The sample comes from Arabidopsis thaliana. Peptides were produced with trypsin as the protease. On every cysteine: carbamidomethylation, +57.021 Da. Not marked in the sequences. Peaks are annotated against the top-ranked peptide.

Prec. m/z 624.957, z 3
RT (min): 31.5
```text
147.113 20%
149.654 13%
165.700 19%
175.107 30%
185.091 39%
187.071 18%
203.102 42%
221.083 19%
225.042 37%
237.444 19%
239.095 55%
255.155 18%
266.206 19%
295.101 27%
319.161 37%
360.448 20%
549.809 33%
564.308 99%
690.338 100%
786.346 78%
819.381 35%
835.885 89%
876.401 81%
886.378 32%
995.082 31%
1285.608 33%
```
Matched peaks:
147.113 y1 +K
319.161 y3 +GD
690.338 y7
819.381 y8 +E
876.401 y9 +G
786.346 y15²⁺
835.885 y16²⁺ +V
203.102 b2 +TT
185.091 b2-H2O
175.107 a2
187.071 GE internal
ID: TTVGPHCMLGEGSQVGDK
Estimated confidence: fairly confident, 90%
Chemical formula: C76H125N23O28S2
Calculated monoisotopic mass: 1871.8506 Da
Backbone bonds with an ion: 7 of 17
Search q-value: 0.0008
Neutral mass: 1871.849 Da